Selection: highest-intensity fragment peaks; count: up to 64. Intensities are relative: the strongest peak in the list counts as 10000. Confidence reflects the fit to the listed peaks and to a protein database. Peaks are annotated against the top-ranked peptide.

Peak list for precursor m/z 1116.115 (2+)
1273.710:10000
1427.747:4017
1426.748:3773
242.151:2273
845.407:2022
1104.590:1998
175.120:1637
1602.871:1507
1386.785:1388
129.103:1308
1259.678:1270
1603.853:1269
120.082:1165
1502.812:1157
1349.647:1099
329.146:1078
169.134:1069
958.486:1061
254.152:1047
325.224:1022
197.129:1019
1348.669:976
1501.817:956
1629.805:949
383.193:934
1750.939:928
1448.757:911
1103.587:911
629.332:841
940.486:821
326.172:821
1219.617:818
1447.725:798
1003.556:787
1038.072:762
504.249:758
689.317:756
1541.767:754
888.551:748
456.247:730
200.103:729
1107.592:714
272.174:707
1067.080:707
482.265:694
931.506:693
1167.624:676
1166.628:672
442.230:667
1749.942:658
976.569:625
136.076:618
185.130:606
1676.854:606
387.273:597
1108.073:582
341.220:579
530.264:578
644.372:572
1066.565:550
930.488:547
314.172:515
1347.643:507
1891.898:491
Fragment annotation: y(1) +R = 175.120, y(8) = 976.569, y(11) +PAE = 1273.710, y(12) +I = 1386.785, y(13) +D = 1501.817, y(14) +T = 1602.871, y(15) +F = 1749.942, y(18)++ +PVE = 1038.072, y(19)++ +G = 1066.565, b(3) +VGP = 254.152, b(5) +VE = 482.265, b(6) +F = 629.332, b(8) +TD = 845.407, b(9) +I = 958.486, b(9)-H2O = 940.486, a(2) = 129.103, p-NH3++ = 1107.592, PVE internal = 326.172, GPVE internal = 383.193, PVEFTD internal = 689.317, Imm-F = 120.082, y(13) 13C = 1502.812, y(15) 13C = 1750.939
First choice: VGPVEFTDIPAEFGKLWAVR
Confidence in the match: fairly high, 90%
Alternative assignments: n/a
Mods: none
Elemental formula: C106H159N25O28
Protein match: D-lactate dehydrogenase (cytochrome) (DVU_0253, Q72FG1)
Protein positions: 359-378
Measured neutral mass: 2230.215 Da
Order not shown by the fragments: V4-E5, P10-E12, F13-V19
Likely interfering peptide: AAVVDFSDPYYDSGLMILVR/2 at m/z 1116.06, with b(3) = 242.151, b(4) = 341.220, y(3) = 387.273, b(5) = 456.247, y(10) = 1166.628, y(12) = 1426.748, y(13) = 1541.767

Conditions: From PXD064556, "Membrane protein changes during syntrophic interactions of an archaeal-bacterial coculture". Species listed for the study: Nitratidesulfovibrio vulgaris str. Hildenborough and Methanococcus maripaludis S2. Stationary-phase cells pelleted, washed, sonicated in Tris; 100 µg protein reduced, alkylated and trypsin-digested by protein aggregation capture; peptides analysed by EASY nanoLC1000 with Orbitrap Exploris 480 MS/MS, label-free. Recorded for this sample: material: whole cells; medium: CCMA medium, anaerobic, 37 °C; time: stationary phase. Cleaved with trypsin. Fragmentation was carried out by HCD, with Orbitrap Exploris 480 as the instrument.